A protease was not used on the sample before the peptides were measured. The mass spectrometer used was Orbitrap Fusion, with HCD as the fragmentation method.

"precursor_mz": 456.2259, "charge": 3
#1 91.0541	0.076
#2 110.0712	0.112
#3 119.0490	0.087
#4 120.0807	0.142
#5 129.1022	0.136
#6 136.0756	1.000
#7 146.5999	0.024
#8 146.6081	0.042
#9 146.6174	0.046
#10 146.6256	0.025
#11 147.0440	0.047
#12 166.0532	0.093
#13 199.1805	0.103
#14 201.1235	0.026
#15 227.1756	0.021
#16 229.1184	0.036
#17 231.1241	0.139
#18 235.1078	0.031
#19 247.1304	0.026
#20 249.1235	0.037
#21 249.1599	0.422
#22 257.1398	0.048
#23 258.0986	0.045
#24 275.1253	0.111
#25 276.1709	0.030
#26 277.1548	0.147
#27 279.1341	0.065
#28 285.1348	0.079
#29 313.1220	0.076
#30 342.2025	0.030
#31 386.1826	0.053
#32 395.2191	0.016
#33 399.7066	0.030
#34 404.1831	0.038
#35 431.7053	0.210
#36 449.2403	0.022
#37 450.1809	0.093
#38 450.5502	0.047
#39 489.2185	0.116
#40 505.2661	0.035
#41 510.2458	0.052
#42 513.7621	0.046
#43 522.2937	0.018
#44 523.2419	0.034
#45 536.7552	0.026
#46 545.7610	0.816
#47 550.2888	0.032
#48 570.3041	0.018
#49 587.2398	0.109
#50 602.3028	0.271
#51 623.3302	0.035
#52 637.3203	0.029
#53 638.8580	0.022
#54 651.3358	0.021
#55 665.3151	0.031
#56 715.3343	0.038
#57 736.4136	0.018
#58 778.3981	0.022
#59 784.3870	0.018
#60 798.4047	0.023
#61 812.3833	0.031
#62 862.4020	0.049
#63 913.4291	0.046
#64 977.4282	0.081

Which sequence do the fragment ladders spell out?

Precursor m/z 456.2259, charge 3+, neutral mass 1365.656 Da.

The y series is read from the C-terminus and starts from water plus a proton (19.018):
y1 166.0532: +147.0354 = M(+15.99)
y2 313.1220: +147.0688 = F
y3 450.1809: +137.0589 = H
y4 587.2398: +137.0589 = H
y5 715.3343: +128.0945 = K
y6 862.4020: +147.0677 = F
y7 977.4282: +115.0262 = D
What is left from the last y ion to MH+: 389.23 = a gap, not read here

b ladder, read from the N-terminal end, beginning with a proton (1.007):
b2 277.1548: +276.1475 = possibly L/I + Y
b4 505.2661: +228.1113 = possibly D + L/I, or E + V, or M + P

From b 277.1548, y 977.4282 and the neutral mass: 113.09 = L/I

From these steps alone: (276.1475 Da)LDFKHHFM[+15.9949]. Any L could be I.

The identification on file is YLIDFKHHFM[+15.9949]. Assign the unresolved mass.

276.1475 = YL (calculated 276.147)
The whole peptide comes to 1365.654 Da, against 1365.656 measured.

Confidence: confident, 99%
Assigned peaks:
* 110.07 = Imm-H
* 120.08 = Imm-F
* 136.08 = Imm-Y
* 166.05 = y(1)+
* 199.18 = internal-LI-CO
* 201.12 = internal-ID-CO
* 227.18 = internal-LI
* 229.12 = internal-ID
* 247.13 = internal-HH-CO
* 249.12 = y(2)-CH4SO+
* 249.16 = a(2)+
* 257.14 = internal-HF-CO
* 275.13 = internal-HH
* 276.17 = internal-FK
* 277.15 = b(2)+
* 285.13 = internal-HF
* 313.12 = y(2)+
* 342.20 = internal-LID
* 386.18 = y(3)-CH4SO+
* 399.71 = y(6)-CH4SO++
* 431.71 = y(6)++
* 450.18 = y(3)+
* 450.55 = prec-NH3+++
* 489.22 = y(7)++
* 505.27 = b(4)+
* 513.76 = y(8)-CH4SO++
* 523.24 = y(4)-CH4SO+
* 536.76 = y(8)-H2O++
* 545.76 = y(8)++
* 550.29 = internal-FKHH
* 570.30 = y(9)-CH4SO++
* 587.24 = y(4)+
* 602.30 = y(9)++
* 651.34 = y(5)-CH4SO+
* 715.33 = y(5)+
* 798.40 = y(6)-CH4SO+
* 862.40 = y(6)+
* 913.43 = y(7)-CH4SO+
* 977.43 = y(7)+